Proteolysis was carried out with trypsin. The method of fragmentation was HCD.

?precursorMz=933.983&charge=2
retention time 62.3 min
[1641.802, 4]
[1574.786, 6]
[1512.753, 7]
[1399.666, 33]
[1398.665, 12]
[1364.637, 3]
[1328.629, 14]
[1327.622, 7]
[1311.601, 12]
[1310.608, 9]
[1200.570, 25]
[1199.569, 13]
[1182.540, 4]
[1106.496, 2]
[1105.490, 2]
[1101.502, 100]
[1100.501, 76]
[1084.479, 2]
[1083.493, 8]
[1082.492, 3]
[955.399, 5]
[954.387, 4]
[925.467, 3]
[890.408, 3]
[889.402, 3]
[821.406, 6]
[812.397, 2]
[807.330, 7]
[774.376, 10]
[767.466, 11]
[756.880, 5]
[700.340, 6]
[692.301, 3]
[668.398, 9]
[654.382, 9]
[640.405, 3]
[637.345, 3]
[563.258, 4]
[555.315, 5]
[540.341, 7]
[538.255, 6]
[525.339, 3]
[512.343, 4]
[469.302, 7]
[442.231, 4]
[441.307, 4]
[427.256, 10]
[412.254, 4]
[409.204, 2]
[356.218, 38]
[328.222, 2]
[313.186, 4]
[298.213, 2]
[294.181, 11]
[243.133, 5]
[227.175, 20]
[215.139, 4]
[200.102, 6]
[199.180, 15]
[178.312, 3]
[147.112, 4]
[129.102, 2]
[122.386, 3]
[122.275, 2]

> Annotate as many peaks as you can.
147.112 (y1+), 294.181 (y2+), 409.204 (y3+), 538.255 (y4+), 774.376 (y6+), 889.402 (y7+), 1100.501 (y9+), 1199.569 (y10+), 1327.622 (y11+), 1398.665 (y12+), 227.175 (b2+), 356.218 (b3+), 469.302 (b4+), 540.341 (b5+), 668.398 (b6+), 767.466 (b7+), 129.102 (y1-H2O+), 1082.492 (y9-H2O+), 1182.540 (y10-NH3+), 1310.608 (y11-NH3+), 199.180 (a2+), 328.222 (a3+), 441.307 (a4+), 512.343 (a5+), 640.405 (a6+), 925.467 (precursor-NH3++), 200.102 (int AQ), 215.139 (int LE-CO), 243.133 (int LE), 313.186 (int IAQ), 412.254 (int IAQV), 427.256 (int LEIA), 442.231 (int EIAQ), 563.258 (int PNDHV), 692.301 (int PNDHVE), 890.408 (y7+ isotope), 1101.502 (y9+ isotope), 1311.601 (y11-NH3+ isotope)

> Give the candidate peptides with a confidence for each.
  LLEIAQVPNDHVEDFK, probability 0.99